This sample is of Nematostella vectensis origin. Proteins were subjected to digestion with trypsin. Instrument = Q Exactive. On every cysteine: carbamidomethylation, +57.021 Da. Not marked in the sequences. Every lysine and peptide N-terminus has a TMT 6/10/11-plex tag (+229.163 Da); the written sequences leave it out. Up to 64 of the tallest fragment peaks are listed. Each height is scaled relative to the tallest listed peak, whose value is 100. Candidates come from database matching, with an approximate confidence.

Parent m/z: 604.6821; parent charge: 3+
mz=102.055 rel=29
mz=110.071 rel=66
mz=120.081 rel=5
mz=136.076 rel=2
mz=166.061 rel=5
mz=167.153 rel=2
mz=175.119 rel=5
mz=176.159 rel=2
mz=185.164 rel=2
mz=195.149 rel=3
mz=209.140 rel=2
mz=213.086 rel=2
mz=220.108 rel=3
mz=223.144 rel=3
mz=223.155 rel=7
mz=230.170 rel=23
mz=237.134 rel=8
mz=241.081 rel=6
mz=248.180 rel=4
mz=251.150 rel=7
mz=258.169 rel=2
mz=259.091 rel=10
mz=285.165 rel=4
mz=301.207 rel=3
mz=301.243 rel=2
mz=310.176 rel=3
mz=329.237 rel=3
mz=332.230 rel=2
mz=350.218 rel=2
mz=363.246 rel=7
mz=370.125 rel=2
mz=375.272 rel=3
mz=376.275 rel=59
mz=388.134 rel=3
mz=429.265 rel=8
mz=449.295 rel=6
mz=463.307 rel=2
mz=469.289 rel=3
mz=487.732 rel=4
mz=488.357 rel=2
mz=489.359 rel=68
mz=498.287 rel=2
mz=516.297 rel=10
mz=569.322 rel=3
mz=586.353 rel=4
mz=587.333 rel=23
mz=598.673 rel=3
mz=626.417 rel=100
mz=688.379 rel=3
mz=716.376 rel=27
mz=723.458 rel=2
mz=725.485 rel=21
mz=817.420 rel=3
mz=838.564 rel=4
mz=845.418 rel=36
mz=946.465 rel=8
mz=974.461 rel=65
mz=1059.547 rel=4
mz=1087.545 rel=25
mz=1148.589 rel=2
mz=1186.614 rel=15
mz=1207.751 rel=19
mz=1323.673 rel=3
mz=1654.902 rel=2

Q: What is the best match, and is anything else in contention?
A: AQSAEEEIVHLK
Conf.: 99%

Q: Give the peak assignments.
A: 376.275 = y_1, 489.359 = y_2, 626.417 = y_3, 725.485 = y_4, 363.246 = y_4(2+), 838.564 = y_5, 301.207 = b_1, 429.265 = b_2, 516.297 = b_3, 587.333 = b_4, 716.376 = b_5, 845.418 = b_6, 974.461 = b_7, 1087.545 = b_8, 1186.614 = b_9, 1323.673 = b_10, 498.287 = b_3-18, 569.322 = b_4-18, 688.379 = a_5, 817.420 = a_6, 946.465 = a_7, 1059.547 = a_8, 598.673 = precursor-18(3+), 209.140 = internal VH-28, 223.155 = internal HL-28, 237.134 = internal VH, 241.081 = internal EE-18, 251.150 = internal HL, 259.091 = internal EE, 350.218 = internal IVH, 370.125 = internal EEE-18, 388.134 = internal EEE, 102.055 = immonium E, 110.071 = immonium H, 230.170 = whole tag

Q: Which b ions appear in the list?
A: b1, b2, b3, b4, b5, b6, b7, b8, b9 and b10.

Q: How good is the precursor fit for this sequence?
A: The calculated m/z equals 604.6804; accordingly, the error equals +2.8 ppm.